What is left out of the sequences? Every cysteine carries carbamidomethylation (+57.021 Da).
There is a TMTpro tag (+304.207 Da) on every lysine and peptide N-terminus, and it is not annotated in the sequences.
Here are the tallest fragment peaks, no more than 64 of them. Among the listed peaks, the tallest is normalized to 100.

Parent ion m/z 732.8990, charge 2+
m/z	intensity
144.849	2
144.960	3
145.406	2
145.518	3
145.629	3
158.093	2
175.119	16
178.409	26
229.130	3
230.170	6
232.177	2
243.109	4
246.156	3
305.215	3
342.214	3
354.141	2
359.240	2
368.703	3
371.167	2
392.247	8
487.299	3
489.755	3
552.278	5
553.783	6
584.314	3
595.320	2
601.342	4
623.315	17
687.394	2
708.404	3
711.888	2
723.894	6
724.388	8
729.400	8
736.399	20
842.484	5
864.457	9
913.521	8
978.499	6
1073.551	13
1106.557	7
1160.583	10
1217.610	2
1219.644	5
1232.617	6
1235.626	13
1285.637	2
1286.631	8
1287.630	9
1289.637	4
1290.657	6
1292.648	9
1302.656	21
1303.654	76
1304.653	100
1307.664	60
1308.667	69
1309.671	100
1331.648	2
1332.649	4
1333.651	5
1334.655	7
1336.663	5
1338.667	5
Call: SCAIQNQLAR
Reliability: 99%
Precursor error: -0.3 ppm | Share of listed intensity explained: 23% | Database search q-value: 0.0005 | Measured neutral mass: 1463.783 Da
Peak annotations: 175.119 is y1, 246.156 is y2, 359.240 is y3, 487.299 is y4, 601.342 is y5, 729.400 is y6, 842.484 is y7, 913.521 is y8, 1073.551 is y9, 392.247 is b1, 552.278 is b2, 623.315 is b3, 736.399 is b4, 864.457 is b5, 978.499 is b6, 1106.557 is b7, 1219.644 is b8, 158.093 is y1-NH3, 229.130 is y2-NH3, 342.214 is y3-NH3, 584.314 is y5-NH3, 595.320 is a3, 708.404 is a4, 723.894 is precursor-H2O++, 724.388 is precursor-NH3++, 371.167 is internal QNQ, 305.215 is intact tag

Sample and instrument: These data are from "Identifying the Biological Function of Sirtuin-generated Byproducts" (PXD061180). Sampled organism(s): Homo sapiens. Protein cleavage by trypsin. For these measurements the instrument was Orbitrap Fusion Lumos and fragmentation was done by HCD.